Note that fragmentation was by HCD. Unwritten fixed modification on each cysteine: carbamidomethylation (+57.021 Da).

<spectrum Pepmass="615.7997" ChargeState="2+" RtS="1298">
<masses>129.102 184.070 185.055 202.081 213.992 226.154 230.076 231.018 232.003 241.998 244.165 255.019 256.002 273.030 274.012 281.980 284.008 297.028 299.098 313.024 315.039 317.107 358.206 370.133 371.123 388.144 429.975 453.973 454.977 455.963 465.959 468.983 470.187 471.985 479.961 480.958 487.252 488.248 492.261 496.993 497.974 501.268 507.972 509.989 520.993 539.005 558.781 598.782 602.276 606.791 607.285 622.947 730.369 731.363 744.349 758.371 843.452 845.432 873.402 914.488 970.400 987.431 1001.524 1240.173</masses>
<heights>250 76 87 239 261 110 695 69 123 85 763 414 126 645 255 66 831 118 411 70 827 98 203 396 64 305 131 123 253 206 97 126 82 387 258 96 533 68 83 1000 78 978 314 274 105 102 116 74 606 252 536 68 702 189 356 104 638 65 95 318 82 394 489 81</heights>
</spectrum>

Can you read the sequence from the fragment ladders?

From precursor m/z 615.7997 and charge 2+, the neutral mass comes to 1229.585 Da.

Take water plus a proton (19.018) as the start and read the y series from the C-terminus:
y2 244.165: +225.147 = a gap that may be K + P (this step gives no order)
y3 358.206: +114.041 = N
y4 487.252: +129.046 = E
y5 602.276: +115.024 = D
y6 730.369: +128.093 = K
y7 843.452: +113.083 = L/I
y8 914.488: +71.036 = A
y9 1001.524: +87.036 = S
MH+ minus the last y ion: 229.07 = a gap that may be D + N (this step gives no order)

Series: b; read from: N-terminus; start: a proton (1.007):
b2 230.076: +229.069 = a gap that may be D + N (this step gives no order)
b3 317.107: +87.031 = S
b4 388.144: +71.037 = A
b ion 744.349: +356.205 = a gap that this step does not resolve
b ion 987.431: +243.082 = a gap that may be D + Q, or E + N, or G + W (this step gives no order)
How far from the last b ion to MH+ minus water? 225.15 = a gap that may be K + P (this step gives no order)

Combined: {229.069}SALKDEN{225.147}. These steps give only the mass of each gap. Any L could be I.

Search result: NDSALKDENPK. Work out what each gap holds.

229.069 = ND (calculated 229.070)
225.147 = PK (calculated 225.148)
Peptide mass: 1229.589 Da (calculated).

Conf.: secure
Identified fragments: 129.10 is y1-18, 202.08 is a2, 226.15 is y2-18, 230.08 is b2, 244.17 is y2, 299.10 is b3-18, 317.11 is b3, 358.21 is y3, 370.13 is b4-18, 388.14 is b4, 487.25 is y4, 492.26 is y9-18^2, 501.27 is y9^2, 558.78 is y10^2, 602.28 is y5, 606.79 is precursor-18^2, 607.29 is precursor-17^2, 730.37 is y6, 744.35 is b7, 843.45 is y7, 914.49 is y8, 970.40 is b9-17, 987.43 is b9, 1001.52 is y9